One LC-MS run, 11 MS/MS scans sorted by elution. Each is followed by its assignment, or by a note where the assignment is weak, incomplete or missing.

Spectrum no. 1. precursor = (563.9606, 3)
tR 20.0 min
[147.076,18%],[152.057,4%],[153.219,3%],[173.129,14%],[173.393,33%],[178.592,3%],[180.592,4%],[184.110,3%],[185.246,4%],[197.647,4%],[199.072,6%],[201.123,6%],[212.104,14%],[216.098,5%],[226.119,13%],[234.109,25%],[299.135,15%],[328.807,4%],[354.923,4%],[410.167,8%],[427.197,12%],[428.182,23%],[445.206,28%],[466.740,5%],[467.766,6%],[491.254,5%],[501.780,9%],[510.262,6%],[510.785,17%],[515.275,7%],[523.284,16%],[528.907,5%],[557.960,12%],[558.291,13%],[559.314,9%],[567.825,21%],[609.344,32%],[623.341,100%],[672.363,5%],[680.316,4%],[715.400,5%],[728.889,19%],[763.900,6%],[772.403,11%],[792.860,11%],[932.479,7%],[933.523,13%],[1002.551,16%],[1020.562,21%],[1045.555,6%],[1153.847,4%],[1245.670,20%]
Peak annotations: 147.076 -> y1, 173.129 -> a2, 184.110 -> int PN-CO, 201.123 -> b2, 212.104 -> int PN, 216.098 -> y2-H2O, 226.119 -> int PQ, 234.109 -> y2, 299.135 -> int PNS, 427.197 -> y4-H2O, 428.182 -> y4-NH3, 445.206 -> y4, 501.780 -> b10-H2O++, 510.785 -> b10++, 557.960 -> parent-H2O+++, 558.291 -> parent-NH3+++, 559.314 -> b11++, 623.341 -> b12++, 680.316 -> y13-NH3++, 728.889 -> b14++, 763.900 -> b15-NH3++, 772.403 -> b15++, 933.523 -> b9, 1002.551 -> b10-H2O, 1020.562 -> b10, 1245.670 -> b12
Plausible peptides:
- SILHRPTGASPQPNSQ [0.90]
Theoretical neutral mass: 1688.8594 Da

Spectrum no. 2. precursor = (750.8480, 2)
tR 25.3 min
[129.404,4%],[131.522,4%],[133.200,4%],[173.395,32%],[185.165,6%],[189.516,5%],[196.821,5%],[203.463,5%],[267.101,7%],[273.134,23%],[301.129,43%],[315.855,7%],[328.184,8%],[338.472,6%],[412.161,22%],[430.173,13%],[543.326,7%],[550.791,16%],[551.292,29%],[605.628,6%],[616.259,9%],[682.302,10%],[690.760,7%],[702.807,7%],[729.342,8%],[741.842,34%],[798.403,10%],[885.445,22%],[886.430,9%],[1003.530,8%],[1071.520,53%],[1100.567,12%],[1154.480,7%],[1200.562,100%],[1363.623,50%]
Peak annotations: 273.134 -> a2, 301.129 -> b2, 412.161 -> b3-H2O, 430.173 -> b3, 543.326 -> y5, 616.259 -> b4, 741.842 -> parent-H2O++, 798.403 -> y8, 885.445 -> y9, 1071.520 -> y10, 1154.480 -> b10, 1200.562 -> y11, 1363.623 -> y12
Plausible peptides:
- HYEWSN[Ammonia-loss]GTPVTAR [0.70]

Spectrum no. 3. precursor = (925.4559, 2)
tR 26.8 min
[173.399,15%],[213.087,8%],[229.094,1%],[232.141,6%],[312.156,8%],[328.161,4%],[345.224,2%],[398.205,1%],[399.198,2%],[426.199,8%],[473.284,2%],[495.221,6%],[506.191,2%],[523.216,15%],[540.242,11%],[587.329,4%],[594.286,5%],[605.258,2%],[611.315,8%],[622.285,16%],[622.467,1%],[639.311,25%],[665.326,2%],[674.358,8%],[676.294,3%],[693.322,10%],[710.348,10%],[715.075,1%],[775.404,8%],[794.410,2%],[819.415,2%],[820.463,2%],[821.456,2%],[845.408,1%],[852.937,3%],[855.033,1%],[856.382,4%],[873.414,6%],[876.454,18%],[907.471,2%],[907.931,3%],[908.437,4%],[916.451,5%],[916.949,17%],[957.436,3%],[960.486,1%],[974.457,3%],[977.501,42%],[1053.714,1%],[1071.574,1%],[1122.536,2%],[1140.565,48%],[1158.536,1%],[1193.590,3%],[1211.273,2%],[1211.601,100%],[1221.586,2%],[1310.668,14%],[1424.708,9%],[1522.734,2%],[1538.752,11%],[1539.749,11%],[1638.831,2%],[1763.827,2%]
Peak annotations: 213.087 -> b2, 229.094 -> int NN, 232.141 -> y2, 312.156 -> b3, 328.161 -> int VNN, 345.224 -> y3, 398.205 -> a4, 399.198 -> int NNVA, 426.199 -> b4, 473.284 -> y4, 523.216 -> b5-NH3, 540.242 -> b5, 587.329 -> y5, 611.315 -> a6, 622.285 -> b6-NH3, 639.311 -> b6, 674.358 -> y6, 693.322 -> b7-NH3, 710.348 -> b7, 775.404 -> y7, 819.415 -> y15++, 856.382 -> b8-NH3, 873.414 -> b8, 876.454 -> y8, 916.451 -> parent-H2O++, 916.949 -> parent-NH3++, 957.436 -> b9-NH3, 974.457 -> b9, 977.501 -> y9, 1140.565 -> y10, 1158.536 -> b11-H2O, 1193.590 -> y11-H2O, 1211.601 -> y11, 1310.668 -> y12, 1424.708 -> y13, 1538.752 -> y14, 1539.749 -> y14 isotope
Plausible peptides:
- PDVNNVAYTTTSNQLGR [0.99]
Theoretical neutral mass: 1848.8966 Da

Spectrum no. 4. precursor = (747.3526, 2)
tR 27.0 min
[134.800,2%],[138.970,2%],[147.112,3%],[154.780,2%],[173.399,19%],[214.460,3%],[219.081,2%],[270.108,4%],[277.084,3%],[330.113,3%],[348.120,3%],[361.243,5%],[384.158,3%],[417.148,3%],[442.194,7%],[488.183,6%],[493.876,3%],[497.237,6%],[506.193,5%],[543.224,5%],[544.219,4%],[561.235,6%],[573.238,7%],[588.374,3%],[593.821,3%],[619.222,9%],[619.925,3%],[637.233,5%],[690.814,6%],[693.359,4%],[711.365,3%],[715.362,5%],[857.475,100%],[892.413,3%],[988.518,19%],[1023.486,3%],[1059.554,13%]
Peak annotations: 147.112 -> y1, 219.081 -> int M[Oxidation]A, 270.108 -> b3-H2O, 277.084 -> int EM[Oxidation], 330.113 -> int EM[Oxidation]A-H2O, 348.120 -> int EM[Oxidation]A, 361.243 -> y3, 417.148 -> b4-H2O, 442.194 -> b5-CH4SO, 488.183 -> b5-H2O, 497.237 -> int PGDNI, 506.193 -> b5, 573.238 -> b6-CH4SO, 588.374 -> y5, 619.222 -> b6-H2O, 637.233 -> b6, 857.475 -> y8, 988.518 -> y9, 1059.554 -> y10
Plausible peptides:
- GTEM[Oxidation]AMPGDNITIK [0.90]
Theoretical neutral mass: 1492.6902 Da

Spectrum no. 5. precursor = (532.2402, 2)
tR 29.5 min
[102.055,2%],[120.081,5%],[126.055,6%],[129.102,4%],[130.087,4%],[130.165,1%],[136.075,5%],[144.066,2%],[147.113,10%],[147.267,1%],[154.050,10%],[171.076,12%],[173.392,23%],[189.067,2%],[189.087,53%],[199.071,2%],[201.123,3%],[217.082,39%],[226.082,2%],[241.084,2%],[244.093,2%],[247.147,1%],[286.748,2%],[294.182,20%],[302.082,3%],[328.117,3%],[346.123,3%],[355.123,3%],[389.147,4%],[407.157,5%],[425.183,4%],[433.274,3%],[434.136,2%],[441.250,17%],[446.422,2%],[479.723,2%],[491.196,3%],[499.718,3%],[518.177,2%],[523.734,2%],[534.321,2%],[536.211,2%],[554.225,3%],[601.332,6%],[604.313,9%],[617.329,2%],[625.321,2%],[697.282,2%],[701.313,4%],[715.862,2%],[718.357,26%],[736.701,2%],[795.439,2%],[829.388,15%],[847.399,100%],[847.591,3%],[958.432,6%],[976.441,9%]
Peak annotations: 102.055 -> Imm-E, 120.081 -> Imm-F, 129.102 -> y1-H2O, 130.087 -> y1-NH3, 136.075 -> Imm-Y, 147.113 -> y1, 189.087 -> a2, 199.071 -> b2-H2O, 217.082 -> b2, 226.082 -> int EN-H2O, 244.093 -> int EN, 294.182 -> y2, 328.117 -> b3-H2O, 346.123 -> b3, 389.147 -> int ENY-H2O, 407.157 -> int ENY, 425.183 -> int NYF, 441.250 -> y3, 479.723 -> y7-H2O++, 554.225 -> int ENYF, 604.313 -> y4, 718.357 -> y5, 829.388 -> y6-H2O, 847.399 -> y6, 958.432 -> y7-H2O, 976.441 -> y7
Plausible peptides:
- SEENYFFK [0.99]
Theoretical neutral mass: 1062.4658 Da

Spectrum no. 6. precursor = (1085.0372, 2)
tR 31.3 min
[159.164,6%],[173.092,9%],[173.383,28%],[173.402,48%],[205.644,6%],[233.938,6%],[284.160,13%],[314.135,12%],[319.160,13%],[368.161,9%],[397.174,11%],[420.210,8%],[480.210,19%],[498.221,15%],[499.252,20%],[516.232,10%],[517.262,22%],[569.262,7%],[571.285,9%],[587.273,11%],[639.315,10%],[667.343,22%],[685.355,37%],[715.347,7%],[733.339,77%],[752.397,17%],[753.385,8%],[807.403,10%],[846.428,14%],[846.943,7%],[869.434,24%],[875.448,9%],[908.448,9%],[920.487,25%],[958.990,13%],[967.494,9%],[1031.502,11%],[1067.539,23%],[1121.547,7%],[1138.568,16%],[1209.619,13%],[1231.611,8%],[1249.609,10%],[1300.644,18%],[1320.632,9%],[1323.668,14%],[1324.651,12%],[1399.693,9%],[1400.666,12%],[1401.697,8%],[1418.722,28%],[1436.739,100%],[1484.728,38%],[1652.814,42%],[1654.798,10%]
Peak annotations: 173.092 -> int TA, 284.160 -> b3-H2O, 314.135 -> int PDT, 319.160 -> y4, 420.210 -> y5, 499.252 -> b5-H2O, 516.232 -> int PDTTT, 517.262 -> b5, 667.343 -> b7-H2O, 685.355 -> b7, 733.339 -> y8, 846.428 -> y9, 869.434 -> b9, 1031.502 -> y11, 1067.539 -> b11, 1121.547 -> b12-NH3, 1138.568 -> b12, 1209.619 -> b13, 1300.644 -> y14, 1323.668 -> b14, 1418.722 -> b15-H2O, 1436.739 -> b15, 1484.728 -> y16, 1652.814 -> y18
Plausible peptides:
- TSLSQPAPSPTAANLPDTTTAGA [0.90]
Theoretical neutral mass: 2168.0597 Da

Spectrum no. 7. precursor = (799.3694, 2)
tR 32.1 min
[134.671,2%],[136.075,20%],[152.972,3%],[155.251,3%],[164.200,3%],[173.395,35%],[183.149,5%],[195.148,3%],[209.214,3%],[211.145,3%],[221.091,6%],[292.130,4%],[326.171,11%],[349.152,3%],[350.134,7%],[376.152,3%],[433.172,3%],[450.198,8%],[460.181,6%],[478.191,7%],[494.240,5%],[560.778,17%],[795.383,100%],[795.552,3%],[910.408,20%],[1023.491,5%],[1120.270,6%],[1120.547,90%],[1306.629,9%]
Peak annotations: 136.075 -> Imm-Y, 183.149 -> int PI-CO, 211.145 -> int PI, 221.091 -> int YG, 292.130 -> b3, 326.171 -> int PID, 349.152 -> b4, 350.134 -> int YGE, 450.198 -> a5, 460.181 -> b5-H2O, 478.191 -> b5, 494.240 -> y4, 560.778 -> y10++, 795.383 -> y7, 910.408 -> y8, 1023.491 -> y9, 1120.547 -> y10
Plausible peptides:
- GAYGEPIDPGFSTMR [0.99]
Theoretical neutral mass: 1596.7242 Da

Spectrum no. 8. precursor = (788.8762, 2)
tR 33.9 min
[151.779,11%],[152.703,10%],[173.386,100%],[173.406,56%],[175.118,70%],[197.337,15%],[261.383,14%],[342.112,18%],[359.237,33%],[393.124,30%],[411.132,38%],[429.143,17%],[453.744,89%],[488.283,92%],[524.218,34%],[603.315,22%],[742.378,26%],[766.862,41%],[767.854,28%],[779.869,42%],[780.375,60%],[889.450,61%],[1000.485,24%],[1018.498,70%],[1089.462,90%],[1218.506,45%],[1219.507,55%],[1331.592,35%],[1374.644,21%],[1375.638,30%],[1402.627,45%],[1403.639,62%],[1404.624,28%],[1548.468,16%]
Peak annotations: 175.118 -> y1, 342.112 -> b3, 359.237 -> y3, 411.132 -> b4-H2O, 429.143 -> b4, 453.744 -> y7++, 488.283 -> y4, 524.218 -> b5-H2O, 603.315 -> y5, 742.378 -> y6-NH3, 779.869 -> parent-H2O++, 780.375 -> parent-H2O++ isotope, 889.450 -> y7-NH3, 1018.498 -> y8-NH3, 1089.462 -> b9, 1218.506 -> b10, 1219.507 -> b10 isotope, 1331.592 -> b11, 1402.627 -> b12, 1403.639 -> b12 isotope
Plausible peptides:
- C[Pyro-carbamidomethyl]PTSIEFRDELAR [0.70]

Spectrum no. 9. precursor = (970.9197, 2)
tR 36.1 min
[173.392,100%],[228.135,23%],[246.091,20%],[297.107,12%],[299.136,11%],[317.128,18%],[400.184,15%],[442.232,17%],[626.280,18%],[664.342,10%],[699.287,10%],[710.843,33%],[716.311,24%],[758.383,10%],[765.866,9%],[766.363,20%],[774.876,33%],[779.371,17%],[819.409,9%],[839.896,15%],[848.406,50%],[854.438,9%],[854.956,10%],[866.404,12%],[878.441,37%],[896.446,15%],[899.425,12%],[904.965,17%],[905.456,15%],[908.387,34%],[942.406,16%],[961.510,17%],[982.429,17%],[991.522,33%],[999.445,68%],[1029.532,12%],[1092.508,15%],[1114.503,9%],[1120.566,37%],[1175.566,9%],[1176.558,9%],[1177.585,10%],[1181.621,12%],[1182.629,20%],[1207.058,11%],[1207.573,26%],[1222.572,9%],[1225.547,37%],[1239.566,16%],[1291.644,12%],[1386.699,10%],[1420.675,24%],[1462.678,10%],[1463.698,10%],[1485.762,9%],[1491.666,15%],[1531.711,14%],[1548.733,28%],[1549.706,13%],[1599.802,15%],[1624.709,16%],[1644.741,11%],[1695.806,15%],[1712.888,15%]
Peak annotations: 246.091 -> b2, 297.107 -> y2, 299.136 -> int PSN, 317.128 -> b3, 400.184 -> int PSNT, 442.232 -> int PSIGS, 626.280 -> int PSNTPE, 699.287 -> b7-NH3, 716.311 -> b7, 942.406 -> b9, 982.429 -> y9-NH3, 999.445 -> y9, 1225.547 -> y11, 1239.566 -> b12, 1624.709 -> y15, 1644.741 -> b16
Plausible peptides:
- NMAPSNTPEPSIGSFNYD [0.75]

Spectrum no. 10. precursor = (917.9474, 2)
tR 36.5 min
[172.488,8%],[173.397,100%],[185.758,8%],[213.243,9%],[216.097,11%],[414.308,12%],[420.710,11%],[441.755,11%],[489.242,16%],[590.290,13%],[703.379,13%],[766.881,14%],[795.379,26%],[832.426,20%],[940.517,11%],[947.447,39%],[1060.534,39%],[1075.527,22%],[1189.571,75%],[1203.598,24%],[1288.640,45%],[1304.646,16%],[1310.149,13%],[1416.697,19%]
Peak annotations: 216.097 -> int TN, 489.242 -> y4, 590.290 -> y5, 703.379 -> y6, 832.426 -> y7, 947.447 -> y8, 1060.534 -> y9, 1189.571 -> y10, 1288.640 -> y11, 1416.697 -> y12
Plausible peptides:
- LSSMQVEIDELTNAQ[Deamidated]R [0.65]
- LSSMQVEIDELTN[Deamidated]AQR [0.35]

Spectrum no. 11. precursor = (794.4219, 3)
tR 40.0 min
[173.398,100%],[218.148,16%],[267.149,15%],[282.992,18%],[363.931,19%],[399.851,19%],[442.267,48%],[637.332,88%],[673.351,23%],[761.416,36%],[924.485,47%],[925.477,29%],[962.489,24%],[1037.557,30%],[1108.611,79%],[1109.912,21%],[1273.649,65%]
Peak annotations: 637.332 -> b11++, 924.485 -> y8, 1037.557 -> y9, 1108.611 -> y10, 1273.649 -> b11
Plausible peptides:
- ANHTATHLLQWALREVLGDHV [0.45]

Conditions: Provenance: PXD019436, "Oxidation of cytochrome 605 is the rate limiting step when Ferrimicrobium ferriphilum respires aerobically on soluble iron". organism=Ferrimicrobium acidiphilum DSM 19497. Conditions of this sample: run type: fraction series; strain: DSM 19497; material: cells; fraction: basic reverse phase fraction 07. The enzyme used for digestion was trypsin. Acquisition: HCD on Orbitrap Fusion.